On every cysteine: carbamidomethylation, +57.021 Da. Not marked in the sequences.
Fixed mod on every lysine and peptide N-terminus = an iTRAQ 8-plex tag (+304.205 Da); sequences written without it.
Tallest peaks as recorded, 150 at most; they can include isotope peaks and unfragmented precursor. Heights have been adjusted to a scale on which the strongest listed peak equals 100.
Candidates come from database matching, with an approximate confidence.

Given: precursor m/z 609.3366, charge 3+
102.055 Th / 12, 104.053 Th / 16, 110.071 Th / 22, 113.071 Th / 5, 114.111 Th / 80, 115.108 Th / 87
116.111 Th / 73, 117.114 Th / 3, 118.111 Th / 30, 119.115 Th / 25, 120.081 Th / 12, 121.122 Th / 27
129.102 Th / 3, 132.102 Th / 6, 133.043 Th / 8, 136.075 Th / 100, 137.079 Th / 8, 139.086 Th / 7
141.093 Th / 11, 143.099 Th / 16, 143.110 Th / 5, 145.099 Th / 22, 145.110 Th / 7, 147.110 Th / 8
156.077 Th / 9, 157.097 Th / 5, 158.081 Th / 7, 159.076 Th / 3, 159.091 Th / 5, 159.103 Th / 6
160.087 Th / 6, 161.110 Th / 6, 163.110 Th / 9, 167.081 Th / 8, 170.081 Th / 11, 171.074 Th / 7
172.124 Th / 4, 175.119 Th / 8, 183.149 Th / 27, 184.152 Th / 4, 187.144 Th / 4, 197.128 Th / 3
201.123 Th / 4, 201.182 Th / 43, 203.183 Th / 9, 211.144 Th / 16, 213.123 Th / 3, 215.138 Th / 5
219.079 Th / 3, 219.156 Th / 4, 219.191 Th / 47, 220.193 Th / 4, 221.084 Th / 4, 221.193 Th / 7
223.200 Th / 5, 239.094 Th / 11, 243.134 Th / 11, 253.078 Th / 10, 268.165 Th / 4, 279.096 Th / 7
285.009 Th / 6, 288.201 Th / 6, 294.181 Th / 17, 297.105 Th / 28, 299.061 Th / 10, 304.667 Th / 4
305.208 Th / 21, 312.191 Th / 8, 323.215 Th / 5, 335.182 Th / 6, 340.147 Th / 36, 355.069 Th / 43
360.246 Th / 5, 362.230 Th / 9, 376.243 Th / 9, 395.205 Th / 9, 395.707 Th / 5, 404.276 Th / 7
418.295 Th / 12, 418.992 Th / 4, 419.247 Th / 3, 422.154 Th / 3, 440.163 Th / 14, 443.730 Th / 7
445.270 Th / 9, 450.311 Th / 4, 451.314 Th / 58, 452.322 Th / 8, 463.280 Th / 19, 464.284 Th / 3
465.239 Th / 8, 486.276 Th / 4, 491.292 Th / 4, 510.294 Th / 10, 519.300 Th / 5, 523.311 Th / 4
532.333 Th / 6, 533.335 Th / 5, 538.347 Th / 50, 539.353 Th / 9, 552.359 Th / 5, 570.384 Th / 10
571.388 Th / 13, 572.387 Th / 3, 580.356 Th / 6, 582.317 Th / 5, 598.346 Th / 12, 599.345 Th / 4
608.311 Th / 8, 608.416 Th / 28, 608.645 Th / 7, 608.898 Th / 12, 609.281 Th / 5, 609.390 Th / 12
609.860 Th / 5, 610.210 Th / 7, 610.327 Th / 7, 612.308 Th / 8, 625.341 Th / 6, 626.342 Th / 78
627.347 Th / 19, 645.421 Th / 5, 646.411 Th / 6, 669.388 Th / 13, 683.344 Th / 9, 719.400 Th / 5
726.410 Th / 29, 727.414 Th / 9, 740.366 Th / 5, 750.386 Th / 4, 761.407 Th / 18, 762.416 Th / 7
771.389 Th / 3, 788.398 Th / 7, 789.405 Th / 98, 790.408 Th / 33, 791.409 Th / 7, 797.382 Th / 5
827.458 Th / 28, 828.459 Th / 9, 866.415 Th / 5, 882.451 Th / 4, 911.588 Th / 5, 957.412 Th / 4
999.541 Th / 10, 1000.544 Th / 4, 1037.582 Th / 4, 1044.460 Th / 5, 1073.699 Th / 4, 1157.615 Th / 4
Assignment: GTYYPLTGMSK [secure, 99%]
Modifications: only the fixed ones
Theoretical neutral mass: 1824.9905 Da
Backbone bonds with an ion: 9 of 10
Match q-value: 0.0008
Observed mass: 1824.988 Da
Order taken from the database: P5-L6
Interpreted peaks: 104.053 immonium M, 114.111 reporter ion, 115.108 reporter ion, 116.111 reporter ion, 117.114 reporter ion, 118.111 reporter ion, 119.115 reporter ion, 121.122 reporter ion, 136.075 immonium Y, 137.079 immonium Y isotope, 294.181 int(PLT-H2O), 312.191 int(PLT), 362.230 b1, 445.270 b2-H2O, 451.314 y1, 452.322 y1 isotope, 463.280 b2, 464.284 b2 isotope, 510.294 y7-H2O++, 519.300 y7++, 538.347 y2, 539.353 y2 isotope, 598.346 a3, 599.345 a3 isotope, 626.342 b3, 627.347 b3 isotope, 669.388 y3, 726.410 y4, 727.414 y4 isotope, 761.407 a4, 762.416 a4 isotope, 771.389 b4-H2O, 789.405 b4, 790.408 b4 isotope, 791.409 b4 2nd isotope, 827.458 y5, 828.459 y5 isotope, 999.541 b6, 1000.544 b6 isotope, 1037.582 y7, 1157.615 b8

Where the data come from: The sample is from Penaeus vannamei. Conditions of this sample: material: hepatopancreas; treatment: white spot syndrome virus infection; time: 12 h post infection. Digestion of the proteins employed trypsin. The mass spectrometer used for acquisition was Q Exactive HF.